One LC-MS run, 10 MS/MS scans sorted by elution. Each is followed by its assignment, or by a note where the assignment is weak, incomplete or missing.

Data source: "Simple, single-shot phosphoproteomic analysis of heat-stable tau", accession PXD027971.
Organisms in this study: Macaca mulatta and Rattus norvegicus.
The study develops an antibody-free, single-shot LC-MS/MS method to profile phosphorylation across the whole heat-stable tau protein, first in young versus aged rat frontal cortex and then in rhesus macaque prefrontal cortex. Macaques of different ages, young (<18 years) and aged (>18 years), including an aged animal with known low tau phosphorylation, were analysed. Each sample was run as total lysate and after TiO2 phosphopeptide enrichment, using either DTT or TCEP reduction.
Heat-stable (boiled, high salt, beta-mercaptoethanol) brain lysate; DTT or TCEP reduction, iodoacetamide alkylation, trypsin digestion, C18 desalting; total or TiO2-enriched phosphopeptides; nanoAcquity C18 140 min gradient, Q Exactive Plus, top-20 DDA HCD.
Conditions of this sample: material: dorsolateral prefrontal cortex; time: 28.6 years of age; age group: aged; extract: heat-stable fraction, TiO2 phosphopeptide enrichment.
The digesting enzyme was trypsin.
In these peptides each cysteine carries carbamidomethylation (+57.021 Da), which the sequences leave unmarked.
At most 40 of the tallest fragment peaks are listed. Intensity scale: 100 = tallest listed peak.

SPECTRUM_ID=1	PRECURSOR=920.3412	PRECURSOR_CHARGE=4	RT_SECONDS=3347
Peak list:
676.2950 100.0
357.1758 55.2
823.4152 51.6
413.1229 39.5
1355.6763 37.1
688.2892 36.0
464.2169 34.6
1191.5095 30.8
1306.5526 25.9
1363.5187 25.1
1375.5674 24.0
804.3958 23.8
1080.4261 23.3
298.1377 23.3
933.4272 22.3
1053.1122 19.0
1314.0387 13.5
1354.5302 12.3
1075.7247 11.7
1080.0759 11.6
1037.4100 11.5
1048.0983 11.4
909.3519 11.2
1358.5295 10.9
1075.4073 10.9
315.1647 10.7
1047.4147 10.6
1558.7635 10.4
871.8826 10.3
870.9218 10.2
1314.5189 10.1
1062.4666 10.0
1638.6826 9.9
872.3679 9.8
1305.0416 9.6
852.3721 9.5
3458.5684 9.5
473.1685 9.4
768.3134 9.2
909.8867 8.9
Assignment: NLES(ph)EGKPEDEGS(ph)TEDEAKS(ph)DEEEKPDMEGK, 0.40 or NLESEGKPEDEGS(ph)T(ph)EDEAKS(ph)DEEEKPDMEGK, 0.30 or NLES(ph)EGKPEDEGST(ph)EDEAKS(ph)DEEEKPDMEGK, 0.20
The site of the modification is ambiguous.
Peak identities under the best match: y3-H2O at 315.1647; b3 at 357.1758; y4 at 464.2169; PDME internal at 473.1685; y6 at 676.2950; y12-H3PO4²⁺ at 688.2892; b14-H3PO4²⁺ at 768.3134; y7 at 804.3958; y15-H3PO4²⁺ at 852.3721; y16-H3PO4²⁺ at 909.8867; y8 at 933.4272; b9-NH3 at 1047.4147; y9 at 1062.4666; y10 at 1191.5095; y11 at 1306.5526; y12-H3PO4 at 1375.5674

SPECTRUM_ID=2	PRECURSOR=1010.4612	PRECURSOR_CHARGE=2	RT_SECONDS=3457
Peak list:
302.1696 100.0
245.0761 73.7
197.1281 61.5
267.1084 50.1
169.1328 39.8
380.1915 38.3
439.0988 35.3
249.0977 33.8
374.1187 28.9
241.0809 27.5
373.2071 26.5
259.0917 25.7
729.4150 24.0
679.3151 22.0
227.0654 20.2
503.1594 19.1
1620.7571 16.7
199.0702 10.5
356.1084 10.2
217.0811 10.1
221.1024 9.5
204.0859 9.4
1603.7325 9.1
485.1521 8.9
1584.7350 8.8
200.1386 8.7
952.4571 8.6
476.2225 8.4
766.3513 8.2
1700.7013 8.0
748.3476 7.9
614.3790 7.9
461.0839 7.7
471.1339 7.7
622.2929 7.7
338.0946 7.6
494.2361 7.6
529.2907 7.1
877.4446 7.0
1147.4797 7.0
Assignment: EHLNQGSS(ph)QETDKLAPVS, 0.60 or EHLNQGSSQET(ph)DKLAPVS, 0.25 or EHLNQGS(ph)SQETDKLAPVS, 0.10
The site of the modification is ambiguous.
Peak identities under the best match: PV-CO internal at 169.1328; PV internal at 197.1281; TD-H2O internal at 199.0702; TD internal at 217.0811; b2-H2O at 249.0977; b2 at 267.1084; y3 at 302.1696; y4 at 373.2071; b3 at 380.1915; b4-H2O at 476.2225; b4 at 494.2361; y6 at 614.3790; b5 at 622.2929; b6 at 679.3151; y7 at 729.4150; b7 at 766.3513; b15-H3PO4 at 1620.7571

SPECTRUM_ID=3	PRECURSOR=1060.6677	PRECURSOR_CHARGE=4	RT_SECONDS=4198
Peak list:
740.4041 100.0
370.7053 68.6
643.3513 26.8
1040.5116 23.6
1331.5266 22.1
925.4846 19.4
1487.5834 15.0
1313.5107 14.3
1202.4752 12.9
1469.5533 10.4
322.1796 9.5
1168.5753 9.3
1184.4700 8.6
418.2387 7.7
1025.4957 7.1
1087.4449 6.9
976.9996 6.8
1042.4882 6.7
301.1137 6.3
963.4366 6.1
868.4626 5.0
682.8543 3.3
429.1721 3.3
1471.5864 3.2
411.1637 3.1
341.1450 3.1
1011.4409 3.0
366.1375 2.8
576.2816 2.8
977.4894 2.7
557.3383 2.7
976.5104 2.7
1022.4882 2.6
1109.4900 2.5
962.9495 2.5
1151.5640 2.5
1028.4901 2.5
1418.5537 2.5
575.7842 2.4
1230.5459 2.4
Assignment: EEVDEDRDVDESS(ph)PQDS(ph)PPS(ph)RVS(ph)PVQDGQPPQTAAR, 0.85 or anything else, 0.15
Peak identities: QDG internal at 301.1137; y6²⁺ at 322.1796; PQD internal at 341.1450; y7²⁺ at 370.7053; y4 at 418.2387; QDGQ internal at 429.1721; y11-H2O²⁺ at 575.7842; y11-H2O²⁺ 13C at 576.2816; y6 at 643.3513; y13²⁺ at 682.8543; y7 at 740.4041; y8 at 868.4626; y9 at 925.4846; y19-H3PO4²⁺ at 1025.4957; y10 at 1040.5116; b9 at 1087.4449; y11 at 1168.5753; b10-H2O at 1184.4700; b10 at 1202.4752; y22-H3PO4²⁺ at 1230.5459; b11-H2O at 1313.5107; b11 at 1331.5266; b12 at 1418.5537; b13-H3PO4 at 1487.5834

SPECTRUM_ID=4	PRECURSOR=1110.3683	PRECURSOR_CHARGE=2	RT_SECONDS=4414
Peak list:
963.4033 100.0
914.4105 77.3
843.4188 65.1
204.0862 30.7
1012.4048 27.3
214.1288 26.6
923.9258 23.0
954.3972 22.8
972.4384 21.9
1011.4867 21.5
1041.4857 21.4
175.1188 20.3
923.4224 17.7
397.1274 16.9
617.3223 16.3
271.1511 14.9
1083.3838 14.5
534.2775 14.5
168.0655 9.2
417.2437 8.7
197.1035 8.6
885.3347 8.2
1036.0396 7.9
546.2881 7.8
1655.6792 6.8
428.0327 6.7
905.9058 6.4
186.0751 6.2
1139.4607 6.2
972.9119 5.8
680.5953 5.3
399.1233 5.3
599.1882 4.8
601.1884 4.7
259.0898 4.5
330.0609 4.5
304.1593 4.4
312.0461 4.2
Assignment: GRGPPS(ph)S(ph)S(ph)DS(ph)EPEAELER, 0.98
Peak identities: y1 at 175.1188; b2-NH3 at 197.1035; b2 at 214.1288; b3 at 271.1511; y2 at 304.1593; y3 at 417.2437; b6-H3PO4 at 534.2775; y4 at 546.2881; y5 at 617.3223; y7 at 843.4188; y9-H3PO4 at 1041.4857; y9 at 1139.4607

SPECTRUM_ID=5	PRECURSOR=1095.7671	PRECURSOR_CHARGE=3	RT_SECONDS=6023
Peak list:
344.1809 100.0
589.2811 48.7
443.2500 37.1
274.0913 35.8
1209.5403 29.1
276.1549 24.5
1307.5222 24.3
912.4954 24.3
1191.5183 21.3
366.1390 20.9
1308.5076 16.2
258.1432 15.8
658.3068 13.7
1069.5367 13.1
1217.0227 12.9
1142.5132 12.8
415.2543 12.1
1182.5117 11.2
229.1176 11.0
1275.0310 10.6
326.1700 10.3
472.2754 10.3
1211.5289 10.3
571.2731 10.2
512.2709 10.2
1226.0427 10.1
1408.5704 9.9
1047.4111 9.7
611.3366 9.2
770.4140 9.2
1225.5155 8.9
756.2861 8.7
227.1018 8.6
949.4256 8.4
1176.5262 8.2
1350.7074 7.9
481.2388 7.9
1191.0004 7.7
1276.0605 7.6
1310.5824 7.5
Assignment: TLEVVS(ph)PS(ph)QS(ph)VTGSAGHTPYYQS(ph)PTDEK, 0.20 or TLEVVS(ph)PS(ph)QSVTGS(ph)AGHTPYYQS(ph)PTDEK, 0.20 or TLEVVS(ph)PSQS(ph)VTGS(ph)AGHTPYYQS(ph)PTDEK, 0.20 or TLEVVS(ph)PS(ph)QSVT(ph)GSAGHTPYYQS(ph)PTDEK, 0.10 or anything else, 0.30
The site of the modification is ambiguous.
Peak identities under the best match: EV internal at 229.1176; y2-H2O at 258.1432; y2 at 276.1549; b3-H2O at 326.1700; b3 at 344.1809; a4 at 415.2543; b4 at 443.2500; y5-H2O at 571.2731; y5 at 589.2811; b6-H3PO4 at 611.3366; y6-H3PO4 at 658.3068; y6 at 756.2861; y8-H3PO4 at 949.4256; y8 at 1047.4111; y10-H3PO4 at 1209.5403; y10 at 1307.5222; y11-H3PO4 at 1310.5824; y11 at 1408.5704

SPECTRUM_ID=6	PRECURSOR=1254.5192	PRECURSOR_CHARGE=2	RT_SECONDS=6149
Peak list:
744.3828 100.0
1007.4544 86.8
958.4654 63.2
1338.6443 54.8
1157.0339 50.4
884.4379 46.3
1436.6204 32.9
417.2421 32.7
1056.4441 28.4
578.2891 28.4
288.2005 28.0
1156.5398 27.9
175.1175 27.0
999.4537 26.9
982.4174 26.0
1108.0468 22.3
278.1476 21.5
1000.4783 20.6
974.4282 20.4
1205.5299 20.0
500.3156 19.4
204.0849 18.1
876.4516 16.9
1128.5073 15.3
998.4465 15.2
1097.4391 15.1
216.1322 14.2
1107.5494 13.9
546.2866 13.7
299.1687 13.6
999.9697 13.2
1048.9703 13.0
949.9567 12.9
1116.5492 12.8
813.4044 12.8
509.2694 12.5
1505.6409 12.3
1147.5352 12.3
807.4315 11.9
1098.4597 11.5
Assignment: SKT(ph)PPSNLS(ph)PIEDAS(ph)PTEELR, 0.90 or S(ph)KTPPSNLS(ph)PIEDAS(ph)PTEELR, 0.05
The site of the modification is ambiguous.
Peak identities under the best match: y1 at 175.1175; b2 at 216.1322; y2 at 288.2005; b3-H3PO4 at 299.1687; y3 at 417.2421; PPSNL internal at 509.2694; y4 at 546.2866; y6 at 744.3828; b8-H3PO4 at 807.4315; y7-H3PO4 at 813.4044; y8-H3PO4 at 884.4379; b9-H3PO4 at 974.4282; y8 at 982.4174; y18-H3PO4²⁺ at 1007.4544; y18²⁺ at 1056.4441; y9 at 1097.4391; y10-H3PO4 at 1128.5073; parent-H3PO4²⁺ at 1205.5299; y12-H3PO4 at 1338.6443; y12 at 1436.6204; y13-H3PO4 at 1505.6409

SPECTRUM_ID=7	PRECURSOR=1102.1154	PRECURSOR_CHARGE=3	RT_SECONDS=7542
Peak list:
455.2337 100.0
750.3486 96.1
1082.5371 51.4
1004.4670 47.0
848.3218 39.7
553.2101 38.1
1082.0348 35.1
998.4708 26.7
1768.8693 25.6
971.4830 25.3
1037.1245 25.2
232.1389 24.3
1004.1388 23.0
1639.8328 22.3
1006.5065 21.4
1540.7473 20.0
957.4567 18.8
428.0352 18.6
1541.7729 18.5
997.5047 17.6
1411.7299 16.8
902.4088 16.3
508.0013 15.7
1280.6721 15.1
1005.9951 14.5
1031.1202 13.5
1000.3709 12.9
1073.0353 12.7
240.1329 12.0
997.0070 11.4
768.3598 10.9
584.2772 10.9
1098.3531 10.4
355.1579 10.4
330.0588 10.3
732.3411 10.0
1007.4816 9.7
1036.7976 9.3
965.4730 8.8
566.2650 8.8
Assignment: EAATLEGERPLLMEVEKNS(ph)T(ph)PS(ph)EPGS(ph)GR, 0.85 or anything else, 0.15
Peak identities: y2 at 232.1389; b4-H2O at 355.1579; y5-H3PO4 at 455.2337; y5 at 553.2101; y6-H3PO4 at 584.2772; y8-H3PO4 at 848.3218; b9 at 957.4567; b18-H2O²⁺ at 997.0070; b18-NH3²⁺ at 997.5047; b18²⁺ at 1005.9951; b12 at 1280.6721; b13 at 1411.7299; b14 at 1540.7473; b15 at 1639.8328; b16 at 1768.8693

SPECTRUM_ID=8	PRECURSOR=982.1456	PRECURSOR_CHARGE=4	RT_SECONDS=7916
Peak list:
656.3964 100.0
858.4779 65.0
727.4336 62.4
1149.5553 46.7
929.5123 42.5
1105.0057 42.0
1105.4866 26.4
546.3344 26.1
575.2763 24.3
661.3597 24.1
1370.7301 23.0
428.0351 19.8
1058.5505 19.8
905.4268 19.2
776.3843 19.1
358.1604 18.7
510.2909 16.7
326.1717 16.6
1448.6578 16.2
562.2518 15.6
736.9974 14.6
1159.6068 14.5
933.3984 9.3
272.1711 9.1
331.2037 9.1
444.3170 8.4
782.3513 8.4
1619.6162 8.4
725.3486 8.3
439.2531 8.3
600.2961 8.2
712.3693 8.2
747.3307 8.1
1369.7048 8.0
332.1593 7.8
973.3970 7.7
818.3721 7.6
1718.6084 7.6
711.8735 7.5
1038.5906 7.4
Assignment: IDEPST(ph)PYHSMMGDDEDACSDTETTEAMAPDILAK selected as M+2, 0.20 or IDEPSTPYHS(ph)MMGDDEDACSDTETTEAMAPDILAK selected as M+2, 0.10 or IDEPS(ph)TPYHSMMGDDEDACSDTETTEAMAPDILAK selected as M+2, 0.10 or IDEPSTPYHSMMGDDEDACS(ph)DTETTEAMAPDILAK selected as M+2, 0.05 or anything else, 0.55
The site of the modification is ambiguous.
Peak identities under the best match: PDI internal at 326.1717; b3 at 358.1604; PDIL internal at 439.2531; y4 at 444.3170; PDILA internal at 510.2909; y6 at 656.3964; y7 at 727.4336; y8 at 858.4779; y9 at 929.5123; y10 at 1058.5505; y11 at 1159.6068

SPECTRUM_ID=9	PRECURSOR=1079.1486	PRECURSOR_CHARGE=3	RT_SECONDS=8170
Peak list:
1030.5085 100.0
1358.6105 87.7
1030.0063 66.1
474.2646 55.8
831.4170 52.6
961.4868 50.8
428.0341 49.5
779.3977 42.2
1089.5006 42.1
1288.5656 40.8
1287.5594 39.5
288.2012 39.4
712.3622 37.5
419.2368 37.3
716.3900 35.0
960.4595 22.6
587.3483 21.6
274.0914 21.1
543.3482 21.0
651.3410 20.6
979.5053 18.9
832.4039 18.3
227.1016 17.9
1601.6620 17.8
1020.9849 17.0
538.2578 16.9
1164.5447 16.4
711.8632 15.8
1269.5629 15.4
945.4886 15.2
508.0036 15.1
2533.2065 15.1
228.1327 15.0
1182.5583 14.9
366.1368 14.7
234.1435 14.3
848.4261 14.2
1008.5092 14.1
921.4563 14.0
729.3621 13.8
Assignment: IAESHLQSISNLNENQAS(ph)EEEDELGELR selected as M+1, 0.90
Peak identities: NL internal at 228.1327; y2 at 288.2012; y4 at 474.2646; b5 at 538.2578; y5 at 587.3483; b6 at 651.3410; y6 at 716.3900; b7 at 779.3977; y7 at 831.4170; b8-H2O at 848.4261; y8 at 960.4595; y9 at 1089.5006; y11-H3PO4 at 1287.5594; y11-H3PO4 13C at 1288.5656; y12-H3PO4 at 1358.6105

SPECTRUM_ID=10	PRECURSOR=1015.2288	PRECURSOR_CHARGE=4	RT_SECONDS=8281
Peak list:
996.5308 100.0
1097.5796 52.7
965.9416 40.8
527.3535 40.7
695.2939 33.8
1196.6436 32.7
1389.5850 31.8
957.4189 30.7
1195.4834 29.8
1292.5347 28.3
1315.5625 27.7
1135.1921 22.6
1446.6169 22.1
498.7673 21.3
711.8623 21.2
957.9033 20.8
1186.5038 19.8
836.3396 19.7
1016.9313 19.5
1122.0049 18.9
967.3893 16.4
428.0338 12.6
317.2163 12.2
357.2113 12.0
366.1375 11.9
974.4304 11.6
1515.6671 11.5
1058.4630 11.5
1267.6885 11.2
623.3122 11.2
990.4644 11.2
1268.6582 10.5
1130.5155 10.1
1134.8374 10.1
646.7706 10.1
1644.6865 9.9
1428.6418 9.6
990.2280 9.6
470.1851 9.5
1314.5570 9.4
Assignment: KHEEVSQFKEEGDASEDSPLSSASSQAVTPDEQPILGK selected as M+1, 0.75 or KHEEVSQFKEEGDASEDSPLSSASSQ(deam)AVTPDEQPILGK, 0.15
The extra dalton could be deamidation or an isotope peak.
Peak identities under the best match: y3 at 317.2163; PDEQ internal at 470.1851; y9²⁺ at 498.7673; y5 at 527.3535; b5 at 623.3122; y9 at 996.5308; b18²⁺ at 1016.9313; y10 at 1097.5796; b20²⁺ at 1122.0049; b32³⁺ at 1134.8374; y11 at 1196.6436; y12 at 1267.6885